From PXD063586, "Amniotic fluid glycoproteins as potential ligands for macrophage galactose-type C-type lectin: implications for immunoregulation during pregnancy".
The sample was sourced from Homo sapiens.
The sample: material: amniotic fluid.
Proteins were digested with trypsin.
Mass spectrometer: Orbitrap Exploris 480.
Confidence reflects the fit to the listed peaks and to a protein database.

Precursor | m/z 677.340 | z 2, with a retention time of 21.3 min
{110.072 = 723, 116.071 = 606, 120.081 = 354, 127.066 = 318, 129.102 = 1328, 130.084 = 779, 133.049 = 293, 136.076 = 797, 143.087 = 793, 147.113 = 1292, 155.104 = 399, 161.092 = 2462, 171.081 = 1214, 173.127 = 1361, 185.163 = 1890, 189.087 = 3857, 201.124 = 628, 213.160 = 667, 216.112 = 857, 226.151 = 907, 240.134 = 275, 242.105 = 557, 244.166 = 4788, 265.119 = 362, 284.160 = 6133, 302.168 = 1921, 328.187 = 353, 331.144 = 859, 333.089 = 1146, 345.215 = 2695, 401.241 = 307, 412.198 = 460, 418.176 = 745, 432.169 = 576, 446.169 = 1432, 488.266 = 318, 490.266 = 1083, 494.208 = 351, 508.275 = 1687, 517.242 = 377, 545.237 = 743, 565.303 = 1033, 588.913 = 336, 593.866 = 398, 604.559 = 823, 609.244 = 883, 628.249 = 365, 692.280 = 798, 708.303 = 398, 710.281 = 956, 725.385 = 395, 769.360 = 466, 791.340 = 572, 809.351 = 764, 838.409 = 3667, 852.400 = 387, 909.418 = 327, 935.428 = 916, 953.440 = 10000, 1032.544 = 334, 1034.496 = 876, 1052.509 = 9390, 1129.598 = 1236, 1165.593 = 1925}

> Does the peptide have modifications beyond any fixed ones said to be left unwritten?
Yes. Modification(s): carbamidomethylation on C6.

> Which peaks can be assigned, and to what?
147.113 y1
244.166 y2
345.215 y3
508.275 y4
838.409 y7
953.440 y8
1052.509 y9
1165.593 y10
189.087 b2
302.168 b3
401.241 b4
129.102 y1-H2O
130.084 y1-NH3
328.187 y3-NH3
490.266 y4-H2O
935.428 y8-H2O
1034.496 y9-H2O
284.160 b3-H2O
161.092 a2
185.163 int IV-CO
201.124 int SI
213.160 int IV
265.119 int YT
331.144 int C(+57.02)GI
333.089 int DC(+57.02)G
446.169 int DC(+57.02)GI
494.208 int C(+57.02)GIY
136.076 immonium Y

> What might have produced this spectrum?
* TSIVDC(+57.02)GIYTPK (prob. 99%)

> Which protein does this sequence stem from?
Pappalysin-2 (PAPPA2, Q9BXP8), residues 1174 to 1185.